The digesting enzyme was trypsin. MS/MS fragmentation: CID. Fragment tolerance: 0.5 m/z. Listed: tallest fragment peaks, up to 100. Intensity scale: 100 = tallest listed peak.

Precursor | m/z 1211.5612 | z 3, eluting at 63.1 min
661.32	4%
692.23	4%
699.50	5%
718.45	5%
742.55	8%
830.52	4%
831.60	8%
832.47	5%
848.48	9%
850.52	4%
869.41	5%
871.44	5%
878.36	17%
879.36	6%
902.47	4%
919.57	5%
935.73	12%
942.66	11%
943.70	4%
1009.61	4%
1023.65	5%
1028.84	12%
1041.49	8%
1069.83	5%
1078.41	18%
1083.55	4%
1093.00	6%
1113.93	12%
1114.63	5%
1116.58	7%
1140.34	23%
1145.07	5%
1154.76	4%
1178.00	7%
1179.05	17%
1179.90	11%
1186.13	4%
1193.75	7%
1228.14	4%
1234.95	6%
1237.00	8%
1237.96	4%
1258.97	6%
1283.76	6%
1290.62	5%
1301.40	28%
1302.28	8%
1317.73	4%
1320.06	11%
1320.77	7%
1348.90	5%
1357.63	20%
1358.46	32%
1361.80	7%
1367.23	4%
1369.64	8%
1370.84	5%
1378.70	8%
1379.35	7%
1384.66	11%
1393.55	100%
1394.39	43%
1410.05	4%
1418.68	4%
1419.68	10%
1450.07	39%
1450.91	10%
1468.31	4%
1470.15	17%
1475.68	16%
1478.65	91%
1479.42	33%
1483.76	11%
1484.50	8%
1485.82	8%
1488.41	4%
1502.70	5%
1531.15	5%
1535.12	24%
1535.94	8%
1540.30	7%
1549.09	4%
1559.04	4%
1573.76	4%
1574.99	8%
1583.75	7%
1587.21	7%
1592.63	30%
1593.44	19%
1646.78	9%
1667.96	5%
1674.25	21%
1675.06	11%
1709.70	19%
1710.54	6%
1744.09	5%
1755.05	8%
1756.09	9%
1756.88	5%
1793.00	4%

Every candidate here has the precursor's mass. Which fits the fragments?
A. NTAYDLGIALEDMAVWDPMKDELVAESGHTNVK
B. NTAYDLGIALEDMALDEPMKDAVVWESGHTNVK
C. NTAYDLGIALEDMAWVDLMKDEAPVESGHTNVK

Which one? A, NTAYDLGIALEDMAVWDPMKDELVAESGHTNVK. b and y ions matched to peaks: 28 for A, 20 for B and 24 for C.

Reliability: 0.99
Interpreted peaks: 661.32 = b6-NH3, 848.48 = b8, 871.44 = y8, 878.36 = y16 2+, 902.47 = b9-NH3, 919.57 = b9, 935.73 = y17 2+, 942.66 = y9, 943.70 = y9 isotope, 1028.84 = y18 2+, 1041.49 = y10, 1078.41 = y19 2+, 1113.93 = y20 2+, 1154.76 = y11, 1179.05 = y21 2+, 1283.76 = y12, 1301.40 = y23 2+, 1357.63 = y24 2+, 1393.55 = y25 2+, 1450.07 = y26 2+, 1478.65 = b14, 1535.12 = y28 2+, 1592.63 = y29 2+, 1674.25 = y30 2+, 1709.70 = y31 2+, 1755.05 = y16, 1756.09 = y16 isotope